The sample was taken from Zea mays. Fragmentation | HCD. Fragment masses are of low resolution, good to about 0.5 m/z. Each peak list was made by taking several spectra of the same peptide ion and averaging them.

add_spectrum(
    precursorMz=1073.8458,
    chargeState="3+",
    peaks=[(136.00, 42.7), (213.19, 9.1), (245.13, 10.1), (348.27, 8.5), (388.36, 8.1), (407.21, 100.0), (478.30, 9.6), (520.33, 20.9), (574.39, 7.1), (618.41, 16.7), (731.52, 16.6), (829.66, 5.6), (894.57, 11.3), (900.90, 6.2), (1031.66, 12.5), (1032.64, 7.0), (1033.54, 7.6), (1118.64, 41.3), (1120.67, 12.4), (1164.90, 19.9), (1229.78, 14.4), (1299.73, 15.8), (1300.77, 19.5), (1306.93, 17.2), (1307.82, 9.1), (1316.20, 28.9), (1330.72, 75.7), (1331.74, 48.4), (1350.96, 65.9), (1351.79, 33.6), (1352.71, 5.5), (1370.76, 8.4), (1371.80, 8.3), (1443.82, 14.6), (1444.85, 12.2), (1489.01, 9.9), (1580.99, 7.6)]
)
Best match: NEYLAGDEFTLADLSHLPN(deam)SHYIVNTER - 0.90
Elemental formula: C142H211N37O49
Theoretical neutral mass: 3218.5156 Da
Explained intensity: 71%
Order not fixed by the main ion series: N1-E2, A5-E8, F9-S15, P18-N19, V24-R28
Matched peaks:
- 618.41: y5
- 731.52: y6 +I
- 894.57: y7 +Y
- 1031.66: y8 +H
- 1118.64: y9 +S
- 1330.72: y11 +PN(deam)
- 1443.82: y12 +L
- 1580.99: y13 +H
- 1164.90: y20^2
- 1350.96: y24^2
- 900.90: y24^3
- 1489.01: y26^2 +YL
- 407.21: b3 +NEY
- 520.33: b4 +L
- 388.36: y3-NH3
- 574.39: b5-NH3
- 136.00: imm Y
- 1032.64: y8 iso1
- 1331.74: y11 iso1
- 1444.85: y12 iso1